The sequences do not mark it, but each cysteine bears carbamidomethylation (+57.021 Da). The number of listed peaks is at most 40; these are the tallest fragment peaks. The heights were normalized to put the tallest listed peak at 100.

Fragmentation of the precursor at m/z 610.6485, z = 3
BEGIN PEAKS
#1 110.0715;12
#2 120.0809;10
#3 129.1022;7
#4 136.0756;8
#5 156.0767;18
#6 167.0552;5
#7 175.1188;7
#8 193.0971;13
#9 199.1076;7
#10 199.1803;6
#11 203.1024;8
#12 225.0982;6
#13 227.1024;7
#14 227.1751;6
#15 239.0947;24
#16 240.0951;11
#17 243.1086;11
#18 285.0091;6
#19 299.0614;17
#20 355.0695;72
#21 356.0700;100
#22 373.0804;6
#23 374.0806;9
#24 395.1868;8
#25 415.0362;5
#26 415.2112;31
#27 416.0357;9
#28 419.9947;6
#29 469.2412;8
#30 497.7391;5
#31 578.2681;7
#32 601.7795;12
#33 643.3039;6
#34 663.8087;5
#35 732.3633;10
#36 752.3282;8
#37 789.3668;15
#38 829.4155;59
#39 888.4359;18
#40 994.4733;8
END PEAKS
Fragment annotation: 175.1188 (y_1+), 732.3633 (y_6+), 829.4155 (y_7+), 415.2112 (y_7++), 789.3668 (b_7+), 395.1868 (b_7++), 888.4359 (b_8+), 643.3039 (b_6-H2O+), 110.0715 (H immonium), 120.0809 (F immonium)
Rank 1: FGAHTFQVLPGKENER
Confidence: 0.90
Not ruled out: none
Modifications: none | Molecular formula: C82H124N24O24 | Monoisotopic mass: 1828.9220 Da | Error: +0.9 ppm | Backbone bonds with an ion: 5 of 15 | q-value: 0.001 | Protein's organism: Phaffia rhodozyma | Observed mass: 1828.924 Da | Specificity: one end was not made by the enzyme | Residues whose order the peaks leave open: F1-Q7, G11-E15

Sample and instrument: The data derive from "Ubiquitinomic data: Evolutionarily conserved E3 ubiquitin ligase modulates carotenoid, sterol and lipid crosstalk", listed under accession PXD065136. Sample: Phaffia rhodozyma. Recorded for this sample: strain: CBS 6938; genotype: wild type; material: cells; time: 12 h culture; extract: K-ε-GG ubiquitin remnant peptide enrichment. Enzyme used for proteolysis: trypsin. Mass spectrometer Q Exactive HF-X, fragmentation HCD.